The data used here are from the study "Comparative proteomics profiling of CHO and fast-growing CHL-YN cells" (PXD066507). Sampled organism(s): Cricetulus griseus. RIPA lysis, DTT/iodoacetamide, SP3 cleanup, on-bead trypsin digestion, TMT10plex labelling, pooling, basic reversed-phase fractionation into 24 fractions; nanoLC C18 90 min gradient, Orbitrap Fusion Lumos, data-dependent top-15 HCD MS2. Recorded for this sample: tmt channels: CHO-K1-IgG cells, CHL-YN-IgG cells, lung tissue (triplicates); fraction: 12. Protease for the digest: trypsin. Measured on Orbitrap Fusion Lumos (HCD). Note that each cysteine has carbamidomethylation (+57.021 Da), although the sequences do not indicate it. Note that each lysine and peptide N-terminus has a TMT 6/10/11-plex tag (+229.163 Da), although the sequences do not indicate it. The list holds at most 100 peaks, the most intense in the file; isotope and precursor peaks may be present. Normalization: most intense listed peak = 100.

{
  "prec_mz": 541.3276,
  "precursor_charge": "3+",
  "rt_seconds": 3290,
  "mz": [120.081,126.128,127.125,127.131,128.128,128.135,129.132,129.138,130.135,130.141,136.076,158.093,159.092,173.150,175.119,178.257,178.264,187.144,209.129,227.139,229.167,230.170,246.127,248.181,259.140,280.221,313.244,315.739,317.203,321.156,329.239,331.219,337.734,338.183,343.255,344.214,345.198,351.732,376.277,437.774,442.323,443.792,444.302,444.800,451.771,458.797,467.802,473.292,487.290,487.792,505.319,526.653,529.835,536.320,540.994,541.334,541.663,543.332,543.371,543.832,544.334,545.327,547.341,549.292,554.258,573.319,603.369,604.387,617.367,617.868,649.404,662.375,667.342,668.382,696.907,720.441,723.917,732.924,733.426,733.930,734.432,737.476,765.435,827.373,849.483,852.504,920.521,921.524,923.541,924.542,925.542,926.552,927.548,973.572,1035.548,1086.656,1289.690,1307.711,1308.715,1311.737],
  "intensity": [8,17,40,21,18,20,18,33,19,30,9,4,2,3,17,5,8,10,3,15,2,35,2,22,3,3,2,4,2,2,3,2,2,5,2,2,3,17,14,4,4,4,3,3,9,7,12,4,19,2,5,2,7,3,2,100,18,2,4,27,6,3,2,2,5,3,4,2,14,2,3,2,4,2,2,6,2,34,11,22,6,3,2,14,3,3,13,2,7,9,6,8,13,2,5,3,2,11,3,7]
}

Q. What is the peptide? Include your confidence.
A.
1. KDAEALFITR - 99%

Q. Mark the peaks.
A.
- 120.081: Imm-F
- 126.128: reporter
- 127.125: reporter
- 127.131: reporter
- 128.128: reporter
- 128.135: reporter
- 129.132: reporter
- 129.138: reporter
- 130.135: reporter
- 130.141: reporter
- 158.093: y(1)-17
- 175.119: y(1)
- 230.170: cleaved tag
- 259.140: y(2)-17
- 351.732: b(2)^2
- 451.771: b(4)^2
- 487.290: b(5)^2
- 487.792: b(5)^2 M+1
- 536.320: y(4)
- 543.832: b(6)^2
- 544.334: b(6)^2 M+1
- 617.367: b(7)^2
- 617.868: b(7)^2 M+1
- 649.404: y(5)
- 720.441: y(6)
- 849.483: y(7)
- 920.521: y(8)
- 921.524: y(8) M+1
- 973.572: b(5)
- 1035.548: y(9)
- 1086.656: b(6)

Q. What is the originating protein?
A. Keratin, type I cytoskeletal 19 (LOC100759756, G3I8F7), residues 268 to 277.

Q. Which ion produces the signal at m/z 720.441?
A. You are looking at y(6) at m/z 720.441, which corresponds to the last 6 residues (ALFITR), charge 1+.

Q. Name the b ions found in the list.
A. b2, b4, b5, b6 and b7.